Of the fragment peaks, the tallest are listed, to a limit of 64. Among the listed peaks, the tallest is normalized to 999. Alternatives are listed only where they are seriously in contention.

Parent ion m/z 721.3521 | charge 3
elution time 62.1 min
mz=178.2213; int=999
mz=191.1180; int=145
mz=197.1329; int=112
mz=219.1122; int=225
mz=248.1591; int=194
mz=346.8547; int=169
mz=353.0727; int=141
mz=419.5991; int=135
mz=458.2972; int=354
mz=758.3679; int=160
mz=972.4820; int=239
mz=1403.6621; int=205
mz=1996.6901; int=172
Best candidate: FAEGK(gg)LFEETGHEDPITK
Conf.: 60%
Next best: none
Precursor neutral mass: 2161.034 Da
Matched peaks: 191.12 (a(2)); 219.11 (b(2)); 248.16 (y(2)); 458.30 (y(4)); 758.37 (y(13)^2); 972.48 (y(16)^2)

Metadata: Sample source (organism): Homo sapiens. Sample conditions: strain: HEK293T; material: cells; genotype: mysterin RING finger and ATPase mutant (H4014N/K2426A/K2775A) overexpression; extract: K-ε-GG ubiquitin remnant peptide enrichment. The peptides result from digestion with trypsin. Peptides were fragmented with HCD and the spectra were recorded on Orbitrap Fusion Lumos.